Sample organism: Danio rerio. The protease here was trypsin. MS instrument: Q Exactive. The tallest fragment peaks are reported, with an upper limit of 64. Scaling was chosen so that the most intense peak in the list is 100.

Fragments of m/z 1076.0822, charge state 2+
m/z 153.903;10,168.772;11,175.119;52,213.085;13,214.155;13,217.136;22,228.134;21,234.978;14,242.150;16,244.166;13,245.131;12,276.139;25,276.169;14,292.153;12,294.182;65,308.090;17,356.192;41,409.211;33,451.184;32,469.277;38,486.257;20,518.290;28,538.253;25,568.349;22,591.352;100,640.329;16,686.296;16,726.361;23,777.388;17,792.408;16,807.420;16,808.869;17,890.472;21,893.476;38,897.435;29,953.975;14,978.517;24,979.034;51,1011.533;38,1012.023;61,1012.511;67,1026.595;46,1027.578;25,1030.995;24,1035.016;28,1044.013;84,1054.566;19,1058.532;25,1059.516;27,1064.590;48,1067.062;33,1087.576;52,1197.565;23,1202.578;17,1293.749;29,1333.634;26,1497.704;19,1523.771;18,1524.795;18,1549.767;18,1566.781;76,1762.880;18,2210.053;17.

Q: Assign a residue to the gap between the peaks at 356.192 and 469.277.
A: Taking the difference yields 113.085, in agreement with leucine or isoleucine (L/I), residue mass 113.084.

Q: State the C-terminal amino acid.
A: Arginine, R.

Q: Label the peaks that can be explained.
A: 175.119 [y1] | 228.134 [b2] | 276.169 [y2] | 356.192 [b3] | 469.277 [b4] | 518.290 [y4] | 568.349 [b5] | 792.408 [y13 2+] | 1064.590 [b9] | 1067.062 [p-H2O 2+] | 1087.576 [y9] | 1202.578 [y10] | 1566.781 [y13-NH3] | 1762.880 [b15]

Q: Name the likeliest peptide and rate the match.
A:
- VQQLVPQRDQALQEELTR, 0.99

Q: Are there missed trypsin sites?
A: Cleavage was missed after R8, for a total of 1.

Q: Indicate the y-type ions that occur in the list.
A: y1, y2, y4, y9, y10 and y13.

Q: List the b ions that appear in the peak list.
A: b2, b3, b4, b5, b9 and b15.

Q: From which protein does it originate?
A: Alpha-actinin-4 isoform X2 (actn4, A0A8M9QL95), residues 616 to 633.